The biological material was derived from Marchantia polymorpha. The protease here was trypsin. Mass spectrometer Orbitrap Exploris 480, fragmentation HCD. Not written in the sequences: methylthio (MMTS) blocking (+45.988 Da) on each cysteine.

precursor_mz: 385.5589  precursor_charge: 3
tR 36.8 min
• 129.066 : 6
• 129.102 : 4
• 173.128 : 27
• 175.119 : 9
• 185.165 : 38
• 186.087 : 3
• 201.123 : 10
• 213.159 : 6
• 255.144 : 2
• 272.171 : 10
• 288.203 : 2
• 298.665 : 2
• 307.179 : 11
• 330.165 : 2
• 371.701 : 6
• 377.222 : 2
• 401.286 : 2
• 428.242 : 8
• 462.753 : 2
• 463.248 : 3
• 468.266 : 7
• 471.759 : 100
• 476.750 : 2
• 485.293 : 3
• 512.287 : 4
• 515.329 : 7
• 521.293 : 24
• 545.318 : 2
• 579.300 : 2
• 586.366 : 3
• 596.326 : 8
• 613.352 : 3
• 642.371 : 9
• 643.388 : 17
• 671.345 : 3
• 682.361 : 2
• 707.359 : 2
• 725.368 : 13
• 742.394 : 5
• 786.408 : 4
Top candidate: LVSLEQGRPR
Chance of being right: 99%
Modified residues: none; Theoretical neutral mass: 1153.6568 Da; Mass error: -1.6 ppm; Bond coverage: 8 of 9; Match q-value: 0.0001
Assignments:
• 129.066 : 6 = ?
• 129.102 : 4 = ?
• 173.128 : 27 = int SL-28
• 175.119 : 9 = y1
• 185.165 : 38 = a2
• 186.087 : 3 = ?
• 201.123 : 10 = int SL
• 213.159 : 6 = b2
• 255.144 : 2 = y2-17
• 272.171 : 10 = y2
• 288.203 : 2 = ?
• 298.665 : 2 = y5-17^2
• 307.179 : 11 = y5^2
• 330.165 : 2 = int SLE
• 371.701 : 6 = y6^2
• 377.222 : 2 = ?
• 401.286 : 2 = ?
• 428.242 : 8 = y7^2
• 462.753 : 2 = y8-18^2
• 463.248 : 3 = y8-17^2
• 468.266 : 7 = y4-17
• 471.759 : 100 = y8^2
• 476.750 : 2 = ?
• 485.293 : 3 = y4
• 512.287 : 4 = y9-18^2
• 515.329 : 7 = ?
• 521.293 : 24 = y9^2
• 545.318 : 2 = ?
• 579.300 : 2 = ?
• 586.366 : 3 = ?
• 596.326 : 8 = y5-17
• 613.352 : 3 = y5
• 642.371 : 9 = ?
• 643.388 : 17 = ?
• 671.345 : 3 = ?
• 682.361 : 2 = ?
• 707.359 : 2 = ?
• 725.368 : 13 = y6-17
• 742.394 : 5 = y6
• 786.408 : 4 = ?
Probable second peptide in the scan: GAGANILR (2+, m/z 386.23): b2 129.066, b3 186.087, y2 288.203, y3 401.286, y4 515.329, y5 586.366, y6 643.388